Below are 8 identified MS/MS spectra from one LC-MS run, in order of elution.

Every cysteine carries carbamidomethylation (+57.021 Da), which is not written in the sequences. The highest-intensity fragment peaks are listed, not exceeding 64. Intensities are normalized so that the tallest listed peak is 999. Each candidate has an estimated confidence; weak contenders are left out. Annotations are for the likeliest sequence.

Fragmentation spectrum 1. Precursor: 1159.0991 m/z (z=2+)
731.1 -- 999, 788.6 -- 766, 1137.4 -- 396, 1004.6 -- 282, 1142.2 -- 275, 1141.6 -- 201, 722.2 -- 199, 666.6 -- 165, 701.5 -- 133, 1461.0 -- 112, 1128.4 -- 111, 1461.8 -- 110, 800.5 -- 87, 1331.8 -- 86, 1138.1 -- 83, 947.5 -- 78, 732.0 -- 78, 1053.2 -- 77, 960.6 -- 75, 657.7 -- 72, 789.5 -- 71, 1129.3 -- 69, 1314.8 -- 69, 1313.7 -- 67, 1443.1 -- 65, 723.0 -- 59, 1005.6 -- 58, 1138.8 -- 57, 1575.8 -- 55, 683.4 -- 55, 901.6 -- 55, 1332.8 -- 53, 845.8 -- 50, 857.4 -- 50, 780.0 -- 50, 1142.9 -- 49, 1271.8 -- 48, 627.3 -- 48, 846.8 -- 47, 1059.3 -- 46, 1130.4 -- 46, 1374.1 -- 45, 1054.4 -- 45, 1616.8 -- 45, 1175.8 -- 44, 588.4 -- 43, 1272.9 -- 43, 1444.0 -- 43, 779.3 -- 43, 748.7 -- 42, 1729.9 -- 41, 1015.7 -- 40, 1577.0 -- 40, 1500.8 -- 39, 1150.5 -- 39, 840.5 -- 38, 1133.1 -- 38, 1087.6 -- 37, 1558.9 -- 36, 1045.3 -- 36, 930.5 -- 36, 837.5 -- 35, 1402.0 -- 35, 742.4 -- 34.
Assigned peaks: 588.4 -> y5 | 627.3 -> b6 | 666.6 -> y12(2+) | 683.4 -> y6-18 | 701.5 -> y6 | 722.2 -> y13-18(2+) | 731.1 -> y13(2+) | 742.4 -> b7 | 788.6 -> y14(2+) | 800.5 -> y7 | 840.5 -> b8-17 | 857.4 -> b8 | 930.5 -> y8-17 | 947.5 -> y8 | 960.6 -> y17(2+) | 1004.6 -> y9 | 1005.6 -> y9 isotope | 1053.2 -> y19(2+) | 1314.8 -> y12-17 | 1331.8 -> y12 | 1332.8 -> y12 isotope | 1461.0 -> y13 | 1461.8 -> y13 isotope | 1558.9 -> y14-17 | 1575.8 -> y14 | 1577.0 -> y14 isotope | 1616.8 -> b15 | 1729.9 -> b16
Best hit: LVGQTQDDEGNRGFVLTLQAR
Match probability: 0.99
Could also be: none in contention
Calculated monoisotopic mass: 2316.1822 Da
Explained intensity: 60%
Bonds covered: 11 of 20
Observed mass: 2316.184 Da

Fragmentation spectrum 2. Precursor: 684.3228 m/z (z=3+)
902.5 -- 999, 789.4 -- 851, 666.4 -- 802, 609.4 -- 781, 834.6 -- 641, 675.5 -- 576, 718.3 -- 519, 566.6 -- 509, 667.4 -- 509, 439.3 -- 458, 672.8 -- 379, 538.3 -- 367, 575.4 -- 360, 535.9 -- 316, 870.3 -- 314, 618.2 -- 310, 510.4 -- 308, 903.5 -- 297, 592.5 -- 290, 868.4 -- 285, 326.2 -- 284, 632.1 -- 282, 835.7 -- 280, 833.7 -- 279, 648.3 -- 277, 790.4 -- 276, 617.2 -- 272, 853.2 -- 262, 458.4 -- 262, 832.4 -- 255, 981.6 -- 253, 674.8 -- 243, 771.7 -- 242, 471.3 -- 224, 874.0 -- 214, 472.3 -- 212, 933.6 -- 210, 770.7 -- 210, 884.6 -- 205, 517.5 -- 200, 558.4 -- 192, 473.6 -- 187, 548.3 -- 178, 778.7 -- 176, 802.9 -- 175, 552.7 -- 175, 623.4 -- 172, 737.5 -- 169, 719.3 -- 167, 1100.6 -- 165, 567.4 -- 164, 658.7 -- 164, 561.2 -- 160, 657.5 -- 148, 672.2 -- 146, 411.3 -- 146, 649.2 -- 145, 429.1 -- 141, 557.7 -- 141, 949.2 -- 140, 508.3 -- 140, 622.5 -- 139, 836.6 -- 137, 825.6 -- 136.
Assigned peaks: 575.4 -> b9(2+) | 617.2 -> y4 | 632.1 -> b10(2+) | 718.3 -> y5 | 719.3 -> y5 isotope | 789.4 -> y6 | 790.4 -> y6 isotope | 832.4 -> b6-17 | 853.2 -> y14(2+) | 902.5 -> y7 | 903.5 -> y7 isotope
Best hit: WCKPNYNSVIATFCYK
Match probability: 0.90
Could also be: none in contention
Calculated monoisotopic mass: 2049.9441 Da
Explained intensity: 24%
Bonds covered: 5 of 15
Observed mass: 2049.947 Da

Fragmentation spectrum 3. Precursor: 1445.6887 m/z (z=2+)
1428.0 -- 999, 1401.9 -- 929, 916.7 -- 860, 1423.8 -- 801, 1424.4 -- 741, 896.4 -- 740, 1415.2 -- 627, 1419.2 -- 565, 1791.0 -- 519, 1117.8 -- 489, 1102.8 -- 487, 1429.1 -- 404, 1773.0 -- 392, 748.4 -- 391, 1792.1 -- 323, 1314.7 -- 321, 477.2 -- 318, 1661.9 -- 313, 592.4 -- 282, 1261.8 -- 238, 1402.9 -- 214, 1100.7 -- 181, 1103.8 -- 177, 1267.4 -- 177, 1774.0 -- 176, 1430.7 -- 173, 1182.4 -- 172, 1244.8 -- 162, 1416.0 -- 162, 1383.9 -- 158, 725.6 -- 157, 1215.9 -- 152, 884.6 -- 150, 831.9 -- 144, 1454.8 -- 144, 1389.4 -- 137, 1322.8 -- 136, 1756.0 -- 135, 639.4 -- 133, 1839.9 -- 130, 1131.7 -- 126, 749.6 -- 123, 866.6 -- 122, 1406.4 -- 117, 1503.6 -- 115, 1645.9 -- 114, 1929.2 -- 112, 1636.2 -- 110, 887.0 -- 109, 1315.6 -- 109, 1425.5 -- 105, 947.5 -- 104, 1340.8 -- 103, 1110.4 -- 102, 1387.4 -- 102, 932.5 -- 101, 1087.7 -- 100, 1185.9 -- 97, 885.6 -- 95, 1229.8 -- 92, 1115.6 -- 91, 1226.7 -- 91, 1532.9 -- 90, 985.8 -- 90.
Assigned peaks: 477.2 -> y4 | 592.4 -> y5 | 639.4 -> b6-18 | 748.4 -> y6 | 749.6 -> y6 isotope | 866.6 -> b8-18 | 884.6 -> b8 | 885.6 -> b8 isotope | 887.0 -> y16-18(2+) | 947.5 -> y8-17 | 1100.7 -> b10 | 1117.8 -> y20(2+) | 1131.7 -> y10-17 | 1182.4 -> y21(2+) | 1229.8 -> b11 or y22-18(2+) | 1244.8 -> y11-17 | 1261.8 -> y11 | 1267.4 -> y23(2+) | 1340.8 -> b12-18 | 1532.9 -> y14 | 1661.9 -> y15 | 1791.0 -> y16 | 1792.1 -> y16 isotope
Best hit: TQQGIENLTDEEAAEIIATDRDSSQR
Match probability: 0.90
Could also be: none in contention
Calculated monoisotopic mass: 2889.3588 Da
Explained intensity: 29%
Bonds covered: 11 of 25
Observed mass: 2889.363 Da

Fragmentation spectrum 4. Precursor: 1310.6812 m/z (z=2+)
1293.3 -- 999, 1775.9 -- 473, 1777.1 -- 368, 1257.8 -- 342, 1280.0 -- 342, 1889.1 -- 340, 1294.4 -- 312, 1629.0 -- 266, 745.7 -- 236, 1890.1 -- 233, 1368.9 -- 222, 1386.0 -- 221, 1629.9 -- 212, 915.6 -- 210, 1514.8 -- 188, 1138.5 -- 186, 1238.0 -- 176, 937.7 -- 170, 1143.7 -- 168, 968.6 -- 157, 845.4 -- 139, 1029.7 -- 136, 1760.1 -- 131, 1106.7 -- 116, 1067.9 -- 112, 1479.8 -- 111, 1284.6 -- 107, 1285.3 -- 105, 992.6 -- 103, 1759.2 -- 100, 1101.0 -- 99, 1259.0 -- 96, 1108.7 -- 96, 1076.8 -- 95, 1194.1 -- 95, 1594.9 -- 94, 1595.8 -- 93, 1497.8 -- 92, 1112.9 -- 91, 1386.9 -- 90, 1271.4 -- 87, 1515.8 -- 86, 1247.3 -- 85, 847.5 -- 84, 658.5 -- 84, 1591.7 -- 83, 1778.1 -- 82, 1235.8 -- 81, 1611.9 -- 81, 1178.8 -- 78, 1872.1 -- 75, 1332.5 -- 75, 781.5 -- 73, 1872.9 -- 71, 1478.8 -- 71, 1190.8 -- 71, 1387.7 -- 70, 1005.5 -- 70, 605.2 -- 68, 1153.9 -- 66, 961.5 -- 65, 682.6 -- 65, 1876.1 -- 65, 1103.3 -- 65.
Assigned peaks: 658.5 -> y6 | 682.6 -> b11(2+) | 745.7 -> y7 | 845.4 -> b7 | 915.6 -> y9 | 992.6 -> b8 | 1029.7 -> y10 | 1106.7 -> b9 | 1143.7 -> y11 | 1235.8 -> b10 | 1257.8 -> y12 | 1368.9 -> y13-17 | 1497.8 -> y14-17 | 1514.8 -> y14 | 1515.8 -> y14 isotope | 1591.7 -> b13 | 1611.9 -> y15-17 | 1629.0 -> y15 | 1629.9 -> y15 isotope | 1775.9 -> y16 | 1777.1 -> y16 isotope | 1872.1 -> y17-17 | 1872.9 -> y17-17 isotope | 1876.1 -> b16 | 1889.1 -> y17 | 1890.1 -> y17 isotope
Best hit: KPTQNYIFNEQNNNGLSSLIIGR
Match probability: 0.99
Could also be: none in contention
Calculated monoisotopic mass: 2619.3405 Da
Explained intensity: 47%
Bonds covered: 11 of 22
Observed mass: 2619.348 Da

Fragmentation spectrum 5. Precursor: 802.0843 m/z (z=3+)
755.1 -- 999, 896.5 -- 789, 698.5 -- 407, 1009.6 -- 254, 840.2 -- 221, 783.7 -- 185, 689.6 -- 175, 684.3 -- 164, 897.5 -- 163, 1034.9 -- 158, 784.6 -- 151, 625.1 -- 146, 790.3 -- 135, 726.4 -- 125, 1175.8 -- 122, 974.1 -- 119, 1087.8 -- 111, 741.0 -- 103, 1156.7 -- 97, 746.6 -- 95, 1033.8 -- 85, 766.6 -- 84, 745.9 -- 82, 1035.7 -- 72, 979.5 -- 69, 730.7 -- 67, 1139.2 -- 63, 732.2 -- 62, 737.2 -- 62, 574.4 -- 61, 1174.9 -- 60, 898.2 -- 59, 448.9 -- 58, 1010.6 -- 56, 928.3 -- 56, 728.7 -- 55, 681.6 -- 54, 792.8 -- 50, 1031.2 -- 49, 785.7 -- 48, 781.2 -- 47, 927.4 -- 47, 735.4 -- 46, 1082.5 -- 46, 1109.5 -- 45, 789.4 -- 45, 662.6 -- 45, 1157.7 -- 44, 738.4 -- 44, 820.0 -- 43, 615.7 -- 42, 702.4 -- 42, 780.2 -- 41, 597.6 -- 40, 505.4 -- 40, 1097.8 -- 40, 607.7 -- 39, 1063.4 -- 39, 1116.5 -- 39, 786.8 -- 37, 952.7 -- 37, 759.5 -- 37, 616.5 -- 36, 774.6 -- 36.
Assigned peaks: 625.1 -> b11(2+) | 684.3 -> y5 | 689.6 -> b12-18(2+) | 698.5 -> b12(2+) | 726.4 -> b6 | 745.9 -> b13-18(2+) | 755.1 -> b13(2+) | 840.2 -> y14(2+) | 896.5 -> y7 | 897.5 -> y7 isotope | 1009.6 -> y8 | 1010.6 -> y8 isotope | 1033.8 -> b9 | 1156.7 -> y9 | 1157.7 -> y9 isotope
Best hit: KIAFHEPPINTFLPDSTYWK
Match probability: 0.90
Could also be: none in contention
Calculated monoisotopic mass: 2403.2263 Da
Explained intensity: 55%
Bonds covered: 6 of 19
Observed mass: 2403.231 Da

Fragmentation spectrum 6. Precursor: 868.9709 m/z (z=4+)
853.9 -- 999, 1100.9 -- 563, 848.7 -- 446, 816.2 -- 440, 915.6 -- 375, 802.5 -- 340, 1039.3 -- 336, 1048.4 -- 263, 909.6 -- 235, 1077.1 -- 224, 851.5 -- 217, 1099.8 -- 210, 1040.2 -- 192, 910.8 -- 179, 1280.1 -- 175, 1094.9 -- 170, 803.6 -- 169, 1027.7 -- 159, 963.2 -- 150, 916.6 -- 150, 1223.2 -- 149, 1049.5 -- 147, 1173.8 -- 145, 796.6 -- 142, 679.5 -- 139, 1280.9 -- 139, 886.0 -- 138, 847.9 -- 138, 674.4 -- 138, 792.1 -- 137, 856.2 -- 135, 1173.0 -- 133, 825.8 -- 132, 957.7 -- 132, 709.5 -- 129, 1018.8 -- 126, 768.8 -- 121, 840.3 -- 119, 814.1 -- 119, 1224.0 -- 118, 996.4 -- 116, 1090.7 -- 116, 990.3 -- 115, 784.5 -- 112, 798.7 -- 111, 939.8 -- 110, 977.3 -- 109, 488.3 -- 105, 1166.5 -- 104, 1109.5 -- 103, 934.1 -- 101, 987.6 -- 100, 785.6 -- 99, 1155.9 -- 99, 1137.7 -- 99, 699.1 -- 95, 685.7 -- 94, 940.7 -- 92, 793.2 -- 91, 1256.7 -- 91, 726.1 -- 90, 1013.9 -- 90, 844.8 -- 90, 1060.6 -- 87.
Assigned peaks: 488.3 -> y4 | 674.4 -> y6 | 802.5 -> y7 | 803.6 -> y7 isotope | 814.1 -> b15(2+) | 816.2 -> b23(3+) | 853.9 -> b24(3+) | 915.6 -> y8 | 916.6 -> y8 isotope | 977.3 -> b19(2+) | 1027.7 -> b20(2+) | 1039.3 -> b29(3+) | 1109.5 -> y21(2+) or b21(2+) | 1223.2 -> b23(2+) | 1256.7 -> y11 or b11
Best hit: TSTERPEVLDKGTVIVGGITYNNLIQSVELAR
Match probability: 0.99
Could also be: none in contention
Calculated monoisotopic mass: 3471.8573 Da
Explained intensity: 34%
Bonds covered: 9 of 31
Observed mass: 3471.854 Da

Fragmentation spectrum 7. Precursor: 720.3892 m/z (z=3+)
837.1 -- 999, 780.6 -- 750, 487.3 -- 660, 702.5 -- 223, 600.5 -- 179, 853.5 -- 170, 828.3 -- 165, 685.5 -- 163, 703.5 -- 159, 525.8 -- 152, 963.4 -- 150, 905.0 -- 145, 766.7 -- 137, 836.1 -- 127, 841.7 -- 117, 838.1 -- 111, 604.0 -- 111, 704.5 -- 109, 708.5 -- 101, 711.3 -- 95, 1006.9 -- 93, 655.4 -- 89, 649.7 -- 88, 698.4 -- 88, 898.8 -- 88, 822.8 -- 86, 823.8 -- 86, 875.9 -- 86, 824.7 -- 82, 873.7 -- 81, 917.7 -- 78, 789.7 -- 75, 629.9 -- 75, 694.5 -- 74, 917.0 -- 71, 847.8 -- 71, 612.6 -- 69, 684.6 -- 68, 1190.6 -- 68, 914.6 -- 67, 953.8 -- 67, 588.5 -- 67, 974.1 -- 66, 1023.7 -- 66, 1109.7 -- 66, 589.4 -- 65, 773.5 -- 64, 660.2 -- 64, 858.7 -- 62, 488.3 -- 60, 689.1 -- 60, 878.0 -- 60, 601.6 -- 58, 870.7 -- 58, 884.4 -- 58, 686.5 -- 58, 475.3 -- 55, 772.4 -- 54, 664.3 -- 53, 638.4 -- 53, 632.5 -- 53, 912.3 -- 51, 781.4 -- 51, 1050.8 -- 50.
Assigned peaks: 487.3 -> y4 | 488.3 -> y4 isotope | 600.5 -> y5 | 601.6 -> y5 isotope | 660.2 -> b11(2+) | 698.4 -> b6-17 | 780.6 -> b13(2+) | 837.1 -> y14(2+) or b14(2+) | 841.7 -> y7 | 1190.6 -> b10
Best hit: MINKDIYQALQQLIPNEK
Match probability: 0.90
Could also be: none in contention
Calculated monoisotopic mass: 2158.1456 Da
Explained intensity: 39%
Bonds covered: 4 of 17
Observed mass: 2158.146 Da

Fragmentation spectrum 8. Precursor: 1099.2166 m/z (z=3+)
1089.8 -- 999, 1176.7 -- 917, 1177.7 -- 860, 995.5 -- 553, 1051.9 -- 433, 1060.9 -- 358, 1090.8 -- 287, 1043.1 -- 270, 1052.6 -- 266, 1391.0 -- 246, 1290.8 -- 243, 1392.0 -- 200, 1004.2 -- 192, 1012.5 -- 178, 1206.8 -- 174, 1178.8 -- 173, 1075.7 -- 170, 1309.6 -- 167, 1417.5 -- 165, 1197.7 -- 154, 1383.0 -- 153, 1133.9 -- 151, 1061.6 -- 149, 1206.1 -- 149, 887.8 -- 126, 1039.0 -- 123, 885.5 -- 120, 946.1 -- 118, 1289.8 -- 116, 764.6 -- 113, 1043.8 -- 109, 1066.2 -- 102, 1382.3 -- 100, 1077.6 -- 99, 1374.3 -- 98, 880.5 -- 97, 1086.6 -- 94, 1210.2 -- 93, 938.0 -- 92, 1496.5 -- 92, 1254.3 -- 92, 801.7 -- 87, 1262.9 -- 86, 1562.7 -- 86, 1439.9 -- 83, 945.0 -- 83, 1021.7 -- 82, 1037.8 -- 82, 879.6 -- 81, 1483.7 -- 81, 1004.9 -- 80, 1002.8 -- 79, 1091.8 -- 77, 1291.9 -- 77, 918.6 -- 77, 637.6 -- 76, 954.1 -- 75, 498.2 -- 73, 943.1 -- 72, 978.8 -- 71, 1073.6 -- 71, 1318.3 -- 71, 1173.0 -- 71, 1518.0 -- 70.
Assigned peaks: 498.2 -> b5-18 | 764.6 -> y6 | 801.7 -> y15-18(2+) | 879.6 -> y7 | 880.5 -> b15-18(2+) | 885.5 -> b8 | 1004.2 -> b18(2+) | 1051.9 -> b19-18(2+) | 1060.9 -> b19(2+) | 1089.8 -> y9 | 1090.8 -> y9 isotope | 1176.7 -> y10 | 1177.7 -> y10 isotope | 1206.1 -> y21(2+) | 1262.9 -> y22(2+) | 1289.8 -> y11 | 1391.0 -> y12 or y24(2+) | 1417.5 -> y25-18(2+)
Best hit: DESLAQQLFDFHNMTGATLSPIDSYLLLR
Match probability: 0.90
Could also be: none in contention
Calculated monoisotopic mass: 3294.6231 Da
Explained intensity: 48%
Bonds covered: 7 of 28
Observed mass: 3294.628 Da

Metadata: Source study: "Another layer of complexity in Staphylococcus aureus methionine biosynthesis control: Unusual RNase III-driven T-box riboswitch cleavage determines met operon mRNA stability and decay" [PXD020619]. The origin of the sample is Staphylococcus aureus subsp. aureus str. Newman. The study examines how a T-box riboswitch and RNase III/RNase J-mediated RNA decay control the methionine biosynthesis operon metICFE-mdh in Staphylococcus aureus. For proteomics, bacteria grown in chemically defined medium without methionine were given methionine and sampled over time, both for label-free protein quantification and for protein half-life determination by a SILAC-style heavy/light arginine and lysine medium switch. The protein sample was treated with trypsin for digestion. Fragmentation mode: CID. Expect fragment mass errors of up to 0.5 m/z.